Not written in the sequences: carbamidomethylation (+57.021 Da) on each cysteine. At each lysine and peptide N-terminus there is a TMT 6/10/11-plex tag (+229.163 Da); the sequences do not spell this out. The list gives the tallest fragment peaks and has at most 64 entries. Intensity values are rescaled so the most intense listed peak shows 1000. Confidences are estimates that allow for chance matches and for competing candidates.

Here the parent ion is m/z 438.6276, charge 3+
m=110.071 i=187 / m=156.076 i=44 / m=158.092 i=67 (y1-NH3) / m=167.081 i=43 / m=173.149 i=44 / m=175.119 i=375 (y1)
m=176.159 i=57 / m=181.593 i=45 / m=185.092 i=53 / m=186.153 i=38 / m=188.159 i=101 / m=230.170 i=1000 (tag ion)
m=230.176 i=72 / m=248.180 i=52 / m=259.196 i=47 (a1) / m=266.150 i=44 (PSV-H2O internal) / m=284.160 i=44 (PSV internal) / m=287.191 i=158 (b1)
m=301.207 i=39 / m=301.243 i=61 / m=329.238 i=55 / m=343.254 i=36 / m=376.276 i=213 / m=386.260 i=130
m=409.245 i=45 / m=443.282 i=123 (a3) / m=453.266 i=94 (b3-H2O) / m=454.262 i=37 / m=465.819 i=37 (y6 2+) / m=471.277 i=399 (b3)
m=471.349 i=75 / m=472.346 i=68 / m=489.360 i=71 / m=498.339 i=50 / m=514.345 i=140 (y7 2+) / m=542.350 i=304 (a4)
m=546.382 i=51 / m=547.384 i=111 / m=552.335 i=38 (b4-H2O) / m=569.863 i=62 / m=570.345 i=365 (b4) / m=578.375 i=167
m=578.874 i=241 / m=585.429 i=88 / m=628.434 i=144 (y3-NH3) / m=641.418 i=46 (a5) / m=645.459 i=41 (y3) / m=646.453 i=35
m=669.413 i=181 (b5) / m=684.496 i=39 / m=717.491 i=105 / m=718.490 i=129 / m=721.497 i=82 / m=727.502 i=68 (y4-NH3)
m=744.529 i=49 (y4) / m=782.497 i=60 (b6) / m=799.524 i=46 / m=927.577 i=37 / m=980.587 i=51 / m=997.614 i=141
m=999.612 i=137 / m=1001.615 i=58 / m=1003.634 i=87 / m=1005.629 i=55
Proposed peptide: GPSVVLKR
Reliability: high
Calculated monoisotopic mass: 1312.8597 Da; Explained intensity: 53%; Cleavages seen: 7 of 7; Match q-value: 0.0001; Measured neutral mass: 1312.861 Da; Order not fixed by the main ion series: none

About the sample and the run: Species: Sus scrofa domesticus. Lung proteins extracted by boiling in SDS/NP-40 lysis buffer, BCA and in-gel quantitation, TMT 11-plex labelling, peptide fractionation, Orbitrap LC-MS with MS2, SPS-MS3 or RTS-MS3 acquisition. Recorded for this sample: material: lung tissue; tmt mix: control and hydrogen sulfide inhalation lung samples; fraction: fraction 4. Protease used: trypsin. Which instrument and fragmentation? Orbitrap Fusion Lumos and HCD.